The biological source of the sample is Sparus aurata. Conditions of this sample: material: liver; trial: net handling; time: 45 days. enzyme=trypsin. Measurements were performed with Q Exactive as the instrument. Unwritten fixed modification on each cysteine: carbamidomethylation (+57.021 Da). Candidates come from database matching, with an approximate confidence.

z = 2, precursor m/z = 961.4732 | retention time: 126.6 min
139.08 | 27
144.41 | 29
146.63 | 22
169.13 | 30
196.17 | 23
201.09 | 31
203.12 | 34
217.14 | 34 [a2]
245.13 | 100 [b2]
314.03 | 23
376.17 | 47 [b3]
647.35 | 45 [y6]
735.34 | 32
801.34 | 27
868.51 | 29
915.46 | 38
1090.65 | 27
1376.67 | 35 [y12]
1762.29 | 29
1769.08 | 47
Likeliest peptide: IMMVACEQAQLMANLAK 90%
Mods: only the fixed ones | Monoisotopic mass: 1920.9294 Da | Precursor error: +1.3 ppm | Bonds covered: 4 of 16 | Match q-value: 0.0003 | From protein: Catechol-O-methyltransferase domain containing 1 (COMTD1, A0A671WL19) | Residues: 78-94 | Protein's organism: Sparus aurata